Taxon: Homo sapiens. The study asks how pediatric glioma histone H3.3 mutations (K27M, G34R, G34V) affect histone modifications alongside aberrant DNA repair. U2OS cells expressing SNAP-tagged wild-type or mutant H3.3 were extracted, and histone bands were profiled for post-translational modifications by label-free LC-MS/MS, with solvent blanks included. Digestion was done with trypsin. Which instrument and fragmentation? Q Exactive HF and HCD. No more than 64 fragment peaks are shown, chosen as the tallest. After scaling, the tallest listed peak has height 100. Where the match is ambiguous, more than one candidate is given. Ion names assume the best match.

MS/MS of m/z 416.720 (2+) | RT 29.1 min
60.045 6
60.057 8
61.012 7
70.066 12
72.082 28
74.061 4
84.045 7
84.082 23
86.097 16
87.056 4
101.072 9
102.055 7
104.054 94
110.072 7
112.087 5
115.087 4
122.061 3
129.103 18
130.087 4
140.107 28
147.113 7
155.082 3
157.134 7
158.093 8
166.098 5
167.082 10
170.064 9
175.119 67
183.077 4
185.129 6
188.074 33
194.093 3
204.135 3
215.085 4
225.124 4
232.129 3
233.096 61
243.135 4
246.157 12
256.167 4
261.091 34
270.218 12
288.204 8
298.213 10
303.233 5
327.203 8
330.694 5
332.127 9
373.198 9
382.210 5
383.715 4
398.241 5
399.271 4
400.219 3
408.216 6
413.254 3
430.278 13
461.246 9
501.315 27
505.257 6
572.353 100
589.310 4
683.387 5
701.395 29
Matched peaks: y1 +R 175.119, y2 +A 246.157, y3 +K[Propionyl] 430.278, y4 +A 501.315, y5 +A 572.353, y6 +E 701.395, b2 +ME 261.091, b3 +A 332.127, y1-NH3 158.093, y3-NH3 413.254, y6-H2O 683.387, a2 233.096, int AK[Propionyl] 256.167, int AAK[Propionyl] 327.203, int AAK[Propionyl]A 398.241, imm E-H2O 84.045, imm E 102.055, imm M 104.054, imm R-NH3 112.087
What it could be:
#1 MEAAK[Propionyl]AR	90%
Modifications: propionylation on K5
Elemental formula: C34H61N11O11S
Bonds covered: 6 of 6
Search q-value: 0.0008
Source protein: Secernin-2 (SCRN2, Q96FV2)
Protein's organism: Homo sapiens
Neutral mass: 831.425 Da